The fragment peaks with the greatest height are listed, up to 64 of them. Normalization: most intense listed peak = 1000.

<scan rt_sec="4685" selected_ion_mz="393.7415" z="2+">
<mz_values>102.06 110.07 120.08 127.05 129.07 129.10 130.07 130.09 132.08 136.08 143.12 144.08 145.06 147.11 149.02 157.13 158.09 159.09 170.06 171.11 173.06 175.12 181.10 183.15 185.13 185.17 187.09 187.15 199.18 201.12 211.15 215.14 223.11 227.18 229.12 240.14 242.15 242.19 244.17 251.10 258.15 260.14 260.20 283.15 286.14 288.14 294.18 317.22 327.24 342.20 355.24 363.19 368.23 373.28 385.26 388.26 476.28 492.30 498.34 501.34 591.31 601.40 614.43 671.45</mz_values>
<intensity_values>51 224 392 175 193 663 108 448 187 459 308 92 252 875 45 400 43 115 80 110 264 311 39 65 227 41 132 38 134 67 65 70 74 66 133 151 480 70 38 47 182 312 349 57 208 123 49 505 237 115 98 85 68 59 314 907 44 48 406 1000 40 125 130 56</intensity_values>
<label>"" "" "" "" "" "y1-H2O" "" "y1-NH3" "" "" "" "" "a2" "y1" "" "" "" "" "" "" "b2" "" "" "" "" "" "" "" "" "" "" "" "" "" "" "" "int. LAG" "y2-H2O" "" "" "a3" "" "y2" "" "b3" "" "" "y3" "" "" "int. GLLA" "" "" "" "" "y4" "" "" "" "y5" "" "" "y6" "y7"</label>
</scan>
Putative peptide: DGLLAGLK (confidence 0.99)
Formula: C35H63N9O11; Calculated mass: 785.4647 Da; Intensity explained: 49%; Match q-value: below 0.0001; Protein match: Ubiquitin carboxyl-terminal hydrolase (UBP6, A0A1D8PC77); Protein positions: 254-261

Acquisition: The specimen is from Candida albicans. Recorded for this sample: material: isolated mitochondria; extract: FASP trypsin digest. Peptides were produced with trypsin as the protease. Spectra were acquired by HCD fragmentation; the instrument was LTQ Orbitrap Elite.